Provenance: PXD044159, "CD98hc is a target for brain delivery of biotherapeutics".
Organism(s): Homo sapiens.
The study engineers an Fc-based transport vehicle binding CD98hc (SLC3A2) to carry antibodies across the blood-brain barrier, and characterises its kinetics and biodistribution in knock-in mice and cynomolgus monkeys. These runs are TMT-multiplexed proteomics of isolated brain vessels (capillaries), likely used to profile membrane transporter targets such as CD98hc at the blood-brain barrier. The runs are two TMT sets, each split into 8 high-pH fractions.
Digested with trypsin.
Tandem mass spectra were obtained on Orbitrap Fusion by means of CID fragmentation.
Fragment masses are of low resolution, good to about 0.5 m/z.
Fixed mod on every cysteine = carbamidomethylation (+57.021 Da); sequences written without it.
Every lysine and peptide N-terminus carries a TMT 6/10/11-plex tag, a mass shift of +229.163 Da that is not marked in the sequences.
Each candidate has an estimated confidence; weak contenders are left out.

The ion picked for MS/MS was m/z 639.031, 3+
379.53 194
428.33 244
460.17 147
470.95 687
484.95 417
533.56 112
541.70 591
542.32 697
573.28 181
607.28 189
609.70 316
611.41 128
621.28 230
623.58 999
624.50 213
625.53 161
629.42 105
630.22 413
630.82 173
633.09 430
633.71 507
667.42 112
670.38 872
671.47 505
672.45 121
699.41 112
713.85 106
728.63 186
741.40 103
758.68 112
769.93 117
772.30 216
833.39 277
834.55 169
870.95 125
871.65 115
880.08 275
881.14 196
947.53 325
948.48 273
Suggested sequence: RVLCPINYPLSPTR
Match probability: 0.99
Also possible: none in contention
Molecular formula: C83[13C]4H144N23[15N]O22S
Calculated monoisotopic mass: 1914.0712 Da
Matched intensity: 50%
Cleavages seen: 7 of 13
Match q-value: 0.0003
Protein: E3 ubiquitin-protein ligase TRIM47 (TRIM47, Q96LD4)
Position in protein: 451-464
Protein's organism: Homo sapiens
Order not shown by the fragments: R1-P5, S11-T13
Fragment assignments: {"b8^2": 623.58, "y6": 670.38, "b7^2": 542.32, "y6 isotope": 671.47, "p-18^3": 633.09, "b6^2": 484.95, "y8": 947.53, "y7": 833.39, "b5^2": 428.33, "b10^2": 728.63, "y5": 573.28, "y7 isotope": 834.55, "y4": 460.17, "b13^2": 870.95, "b4-17": 741.40}